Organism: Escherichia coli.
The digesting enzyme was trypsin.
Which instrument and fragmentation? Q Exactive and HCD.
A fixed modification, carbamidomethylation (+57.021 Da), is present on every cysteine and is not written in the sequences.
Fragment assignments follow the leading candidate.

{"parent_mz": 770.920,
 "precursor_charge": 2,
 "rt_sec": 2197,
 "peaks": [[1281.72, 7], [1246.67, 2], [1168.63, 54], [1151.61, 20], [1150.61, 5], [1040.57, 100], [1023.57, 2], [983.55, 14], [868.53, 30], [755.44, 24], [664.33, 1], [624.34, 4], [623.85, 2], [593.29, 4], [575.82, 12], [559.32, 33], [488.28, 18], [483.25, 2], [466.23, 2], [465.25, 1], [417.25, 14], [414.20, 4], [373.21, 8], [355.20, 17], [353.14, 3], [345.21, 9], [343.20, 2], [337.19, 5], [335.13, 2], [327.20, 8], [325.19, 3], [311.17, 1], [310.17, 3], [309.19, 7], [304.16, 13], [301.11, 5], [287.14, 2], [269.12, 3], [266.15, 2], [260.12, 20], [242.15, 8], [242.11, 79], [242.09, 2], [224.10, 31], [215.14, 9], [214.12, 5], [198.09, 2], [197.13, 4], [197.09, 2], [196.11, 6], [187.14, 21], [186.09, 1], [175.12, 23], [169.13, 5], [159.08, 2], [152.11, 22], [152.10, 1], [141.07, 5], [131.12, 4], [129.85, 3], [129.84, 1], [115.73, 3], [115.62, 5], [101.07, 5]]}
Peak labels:
101.07 immonium Q
141.07 b2-H2O
159.08 b2
175.12 y1
186.09 int QG
187.14 int TL-CO
197.13 int TL-H2O
215.14 int TL
242.11 b3-H2O
242.15 int LQ
260.12 b3
287.14 y2-NH3
301.11 int QGD
304.16 y2
325.19 int TLQ-H2O
343.20 int TLQ
345.21 a4
355.20 b4-H2O
373.21 b4
414.20 int LQGD
417.25 y3
483.25 b5-H2O
488.28 y4
559.32 y5
575.82 y10-H2O++
755.44 y6
868.53 y7
983.55 y8
1040.57 y9
1151.61 y10-NH3
1168.63 y10
1281.72 y11
First choice: GTTLQGDLK(+68.03)AAIER, 0.99
PTMs: crotonylation on K9 | Elemental formula: C66H113N19O23 | Explained intensity: 79% | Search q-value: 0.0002 | Source protein: Superoxide dismutase [Mn] (sodA, P66828) | Protein positions: 92-105 | Taxon: Escherichia coli | Observed mass: 1539.825 Da | Order not fixed by the main ion series: G1-T2